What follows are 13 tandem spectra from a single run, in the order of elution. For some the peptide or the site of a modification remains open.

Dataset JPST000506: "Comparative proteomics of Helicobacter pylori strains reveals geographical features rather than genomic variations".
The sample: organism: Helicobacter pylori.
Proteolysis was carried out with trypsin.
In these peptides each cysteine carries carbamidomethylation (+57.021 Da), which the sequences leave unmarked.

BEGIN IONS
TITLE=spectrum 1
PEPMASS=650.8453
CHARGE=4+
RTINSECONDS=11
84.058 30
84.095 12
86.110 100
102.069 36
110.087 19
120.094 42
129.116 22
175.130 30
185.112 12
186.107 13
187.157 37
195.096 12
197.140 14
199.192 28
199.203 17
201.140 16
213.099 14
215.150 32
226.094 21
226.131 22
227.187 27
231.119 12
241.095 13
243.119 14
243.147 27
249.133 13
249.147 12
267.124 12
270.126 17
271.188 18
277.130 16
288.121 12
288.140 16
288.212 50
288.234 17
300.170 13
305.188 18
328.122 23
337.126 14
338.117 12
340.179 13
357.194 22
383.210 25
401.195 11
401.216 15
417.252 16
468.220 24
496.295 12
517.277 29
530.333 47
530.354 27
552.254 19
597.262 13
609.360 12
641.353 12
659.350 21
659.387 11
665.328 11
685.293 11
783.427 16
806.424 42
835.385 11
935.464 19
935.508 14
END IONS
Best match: none found
Neutral mass: 2599.352 Da

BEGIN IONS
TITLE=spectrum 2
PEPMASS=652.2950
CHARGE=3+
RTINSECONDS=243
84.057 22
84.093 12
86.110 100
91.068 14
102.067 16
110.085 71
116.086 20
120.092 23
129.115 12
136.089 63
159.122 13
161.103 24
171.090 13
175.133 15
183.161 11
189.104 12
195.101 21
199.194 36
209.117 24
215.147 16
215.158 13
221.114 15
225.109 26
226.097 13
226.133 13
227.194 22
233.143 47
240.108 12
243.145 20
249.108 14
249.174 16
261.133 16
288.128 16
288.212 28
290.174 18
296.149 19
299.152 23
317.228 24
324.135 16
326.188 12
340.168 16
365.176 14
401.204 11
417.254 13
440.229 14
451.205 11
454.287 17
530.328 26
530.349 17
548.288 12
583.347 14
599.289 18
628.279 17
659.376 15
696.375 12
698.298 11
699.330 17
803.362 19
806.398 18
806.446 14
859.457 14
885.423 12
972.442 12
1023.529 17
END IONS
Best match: M[+15.9949]SDDELQNAFEELKNR, probability 60%
Neutral mass: 1953.863 Da
Interpreted peaks:
  129.115 imm(R)
  417.254 y3
  530.349 y4
  659.376 y5

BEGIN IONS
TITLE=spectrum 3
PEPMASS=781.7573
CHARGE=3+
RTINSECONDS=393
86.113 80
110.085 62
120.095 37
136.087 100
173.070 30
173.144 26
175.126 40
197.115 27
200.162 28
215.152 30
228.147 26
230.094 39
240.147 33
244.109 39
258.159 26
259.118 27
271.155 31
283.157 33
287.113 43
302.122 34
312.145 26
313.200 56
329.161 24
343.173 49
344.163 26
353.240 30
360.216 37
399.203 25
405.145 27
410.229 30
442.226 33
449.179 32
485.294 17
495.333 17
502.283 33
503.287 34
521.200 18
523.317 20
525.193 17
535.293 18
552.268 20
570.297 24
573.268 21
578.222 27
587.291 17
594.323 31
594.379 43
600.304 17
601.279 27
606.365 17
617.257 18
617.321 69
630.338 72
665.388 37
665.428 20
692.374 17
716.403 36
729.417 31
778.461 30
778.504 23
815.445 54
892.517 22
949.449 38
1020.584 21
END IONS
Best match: no peptide assigned
Neutral mass: 2342.250 Da

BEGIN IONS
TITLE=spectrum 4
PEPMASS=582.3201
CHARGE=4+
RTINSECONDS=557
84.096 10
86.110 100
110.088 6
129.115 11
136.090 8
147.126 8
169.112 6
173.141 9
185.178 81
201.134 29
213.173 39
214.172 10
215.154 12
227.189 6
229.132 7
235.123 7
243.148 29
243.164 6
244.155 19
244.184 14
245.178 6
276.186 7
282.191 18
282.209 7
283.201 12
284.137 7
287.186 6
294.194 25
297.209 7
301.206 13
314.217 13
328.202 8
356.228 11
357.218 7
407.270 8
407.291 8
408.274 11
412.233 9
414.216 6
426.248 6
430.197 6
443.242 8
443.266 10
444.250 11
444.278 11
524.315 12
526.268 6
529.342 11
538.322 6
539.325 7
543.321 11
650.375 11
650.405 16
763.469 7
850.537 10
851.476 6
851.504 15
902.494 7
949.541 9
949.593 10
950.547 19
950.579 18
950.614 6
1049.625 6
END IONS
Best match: unidentified
Neutral mass: 2325.251 Da

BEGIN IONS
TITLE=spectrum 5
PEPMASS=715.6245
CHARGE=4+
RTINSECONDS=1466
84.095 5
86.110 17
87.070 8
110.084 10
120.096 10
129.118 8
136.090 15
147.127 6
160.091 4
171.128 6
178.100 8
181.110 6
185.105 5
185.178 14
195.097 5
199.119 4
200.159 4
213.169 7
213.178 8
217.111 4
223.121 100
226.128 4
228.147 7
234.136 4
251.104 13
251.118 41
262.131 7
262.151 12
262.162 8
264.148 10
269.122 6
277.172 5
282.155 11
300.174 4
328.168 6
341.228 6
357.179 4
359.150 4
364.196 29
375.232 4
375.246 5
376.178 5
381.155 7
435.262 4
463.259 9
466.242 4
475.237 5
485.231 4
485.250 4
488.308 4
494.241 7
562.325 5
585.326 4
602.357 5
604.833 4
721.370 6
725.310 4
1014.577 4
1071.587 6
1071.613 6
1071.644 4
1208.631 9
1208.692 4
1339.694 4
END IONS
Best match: QVLNTALENNEIDARTFKPWDLGSK, probability 45%
Neutral mass: 2858.469 Da
Interpreted peaks:
  217.111 y2-NH3
  234.136 y2
  341.228 b3
  1208.631 b11-H2O
  1339.694 b12

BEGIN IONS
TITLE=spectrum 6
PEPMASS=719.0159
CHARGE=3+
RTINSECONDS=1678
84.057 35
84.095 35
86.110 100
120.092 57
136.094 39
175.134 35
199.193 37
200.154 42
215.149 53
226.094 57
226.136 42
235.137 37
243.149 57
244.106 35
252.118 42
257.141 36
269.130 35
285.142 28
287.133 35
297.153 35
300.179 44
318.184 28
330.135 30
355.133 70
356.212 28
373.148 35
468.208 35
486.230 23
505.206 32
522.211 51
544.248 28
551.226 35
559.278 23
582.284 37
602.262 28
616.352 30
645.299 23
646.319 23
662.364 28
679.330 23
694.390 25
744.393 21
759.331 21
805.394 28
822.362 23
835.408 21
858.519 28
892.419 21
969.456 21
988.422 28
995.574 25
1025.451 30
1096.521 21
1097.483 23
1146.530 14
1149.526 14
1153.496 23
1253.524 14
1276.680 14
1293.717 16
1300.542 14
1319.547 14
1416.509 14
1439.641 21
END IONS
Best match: unassigned
Neutral mass: 2154.026 Da

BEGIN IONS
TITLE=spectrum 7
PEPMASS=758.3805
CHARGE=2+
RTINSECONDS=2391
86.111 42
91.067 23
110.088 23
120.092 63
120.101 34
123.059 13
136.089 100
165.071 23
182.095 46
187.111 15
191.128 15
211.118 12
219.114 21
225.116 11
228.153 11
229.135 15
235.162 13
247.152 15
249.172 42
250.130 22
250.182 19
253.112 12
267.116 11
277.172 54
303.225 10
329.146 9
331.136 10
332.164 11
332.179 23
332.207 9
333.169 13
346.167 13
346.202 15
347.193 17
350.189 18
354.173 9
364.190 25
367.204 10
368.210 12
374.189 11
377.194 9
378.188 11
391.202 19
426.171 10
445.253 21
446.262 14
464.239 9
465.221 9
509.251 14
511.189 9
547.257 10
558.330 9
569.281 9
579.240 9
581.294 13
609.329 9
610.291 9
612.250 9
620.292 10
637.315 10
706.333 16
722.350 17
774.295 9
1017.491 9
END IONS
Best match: no peptide assigned
Neutral mass: 1514.746 Da

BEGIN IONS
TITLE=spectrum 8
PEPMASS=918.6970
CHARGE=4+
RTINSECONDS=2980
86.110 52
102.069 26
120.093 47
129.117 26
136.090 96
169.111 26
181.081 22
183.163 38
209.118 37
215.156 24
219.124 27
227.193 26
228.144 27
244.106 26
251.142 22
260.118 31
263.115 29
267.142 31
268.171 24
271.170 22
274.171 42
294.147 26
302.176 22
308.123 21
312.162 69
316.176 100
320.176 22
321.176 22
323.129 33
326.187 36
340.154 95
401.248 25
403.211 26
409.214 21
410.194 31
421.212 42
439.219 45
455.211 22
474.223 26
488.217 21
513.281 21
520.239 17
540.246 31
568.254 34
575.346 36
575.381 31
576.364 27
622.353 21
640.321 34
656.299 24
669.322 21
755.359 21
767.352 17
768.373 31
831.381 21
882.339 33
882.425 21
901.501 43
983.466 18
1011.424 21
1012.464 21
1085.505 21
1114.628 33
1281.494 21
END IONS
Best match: unassigned
Neutral mass: 3670.759 Da

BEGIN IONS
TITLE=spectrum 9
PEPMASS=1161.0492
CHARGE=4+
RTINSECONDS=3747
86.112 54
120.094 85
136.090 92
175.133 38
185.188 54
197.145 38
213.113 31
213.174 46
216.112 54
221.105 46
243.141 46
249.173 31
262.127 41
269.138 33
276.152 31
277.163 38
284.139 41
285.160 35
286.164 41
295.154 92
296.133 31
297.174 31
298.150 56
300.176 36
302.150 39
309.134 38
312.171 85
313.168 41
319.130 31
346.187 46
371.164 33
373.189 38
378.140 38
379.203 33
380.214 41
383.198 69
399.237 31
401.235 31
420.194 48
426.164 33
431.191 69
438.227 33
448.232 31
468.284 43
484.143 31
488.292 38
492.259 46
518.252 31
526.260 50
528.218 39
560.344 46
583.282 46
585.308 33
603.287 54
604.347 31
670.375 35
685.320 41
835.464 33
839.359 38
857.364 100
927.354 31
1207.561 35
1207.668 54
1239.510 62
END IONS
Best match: no reliable match
Neutral mass: 4640.168 Da

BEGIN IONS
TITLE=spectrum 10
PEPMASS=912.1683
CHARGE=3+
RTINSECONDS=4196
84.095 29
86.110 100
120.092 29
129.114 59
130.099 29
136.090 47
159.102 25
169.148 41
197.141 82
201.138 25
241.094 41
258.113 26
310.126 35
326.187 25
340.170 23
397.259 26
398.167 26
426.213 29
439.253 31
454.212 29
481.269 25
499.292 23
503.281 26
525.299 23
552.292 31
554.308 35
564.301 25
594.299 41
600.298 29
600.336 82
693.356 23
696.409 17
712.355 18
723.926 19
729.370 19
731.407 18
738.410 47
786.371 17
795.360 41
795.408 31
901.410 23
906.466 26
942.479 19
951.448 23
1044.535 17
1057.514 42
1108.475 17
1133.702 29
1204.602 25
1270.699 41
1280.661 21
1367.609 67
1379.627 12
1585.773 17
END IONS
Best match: LSYSIEAIIDVLGSQISITLVEENK, probability 60%; else IIQNHSIIDKYQGLRQM[+15.9949]YQQIK at M+1, probability 10%
The fragments do not clearly separate these candidates.
Neutral mass: 2733.483 Da
Interpreted peaks for the leading candidate:
  564.301 b5
  600.298 y5-H2O
  693.356 b6
  731.407 y6
  906.466 precursor-NH3 3+
  1204.602 b11

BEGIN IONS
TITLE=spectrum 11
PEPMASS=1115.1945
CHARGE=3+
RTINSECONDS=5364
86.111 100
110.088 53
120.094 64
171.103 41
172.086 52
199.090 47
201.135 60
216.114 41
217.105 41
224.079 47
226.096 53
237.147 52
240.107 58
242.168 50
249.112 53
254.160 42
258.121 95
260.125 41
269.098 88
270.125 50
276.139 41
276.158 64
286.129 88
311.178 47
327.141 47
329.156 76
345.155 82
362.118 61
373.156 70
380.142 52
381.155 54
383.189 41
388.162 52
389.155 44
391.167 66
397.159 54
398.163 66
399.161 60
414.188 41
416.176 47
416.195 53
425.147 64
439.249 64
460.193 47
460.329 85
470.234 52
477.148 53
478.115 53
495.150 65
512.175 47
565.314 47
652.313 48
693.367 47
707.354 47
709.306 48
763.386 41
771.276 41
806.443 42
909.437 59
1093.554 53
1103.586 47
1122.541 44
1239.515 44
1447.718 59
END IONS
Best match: unidentified
Neutral mass: 3342.562 Da

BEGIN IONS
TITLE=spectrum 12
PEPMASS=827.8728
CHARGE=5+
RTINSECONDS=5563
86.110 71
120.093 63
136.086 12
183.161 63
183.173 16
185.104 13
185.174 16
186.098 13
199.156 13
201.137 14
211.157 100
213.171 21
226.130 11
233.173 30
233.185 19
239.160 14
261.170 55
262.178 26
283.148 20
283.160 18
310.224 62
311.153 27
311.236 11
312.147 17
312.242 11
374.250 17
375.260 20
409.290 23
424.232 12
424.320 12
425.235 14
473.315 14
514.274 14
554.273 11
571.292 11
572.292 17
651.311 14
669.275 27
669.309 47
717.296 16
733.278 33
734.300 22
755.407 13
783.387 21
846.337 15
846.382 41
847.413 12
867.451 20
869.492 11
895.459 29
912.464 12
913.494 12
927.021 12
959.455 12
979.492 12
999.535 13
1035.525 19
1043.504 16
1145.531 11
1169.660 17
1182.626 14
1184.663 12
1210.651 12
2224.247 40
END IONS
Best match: unidentified
Neutral mass: 4134.328 Da

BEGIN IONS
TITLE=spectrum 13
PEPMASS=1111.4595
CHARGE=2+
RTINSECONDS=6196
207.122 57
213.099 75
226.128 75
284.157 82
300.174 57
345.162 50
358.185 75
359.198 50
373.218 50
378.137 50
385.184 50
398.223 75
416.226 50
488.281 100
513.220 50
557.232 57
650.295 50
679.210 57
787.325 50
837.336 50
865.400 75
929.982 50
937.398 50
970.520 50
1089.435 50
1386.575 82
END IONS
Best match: no peptide assigned
Neutral mass: 2220.904 Da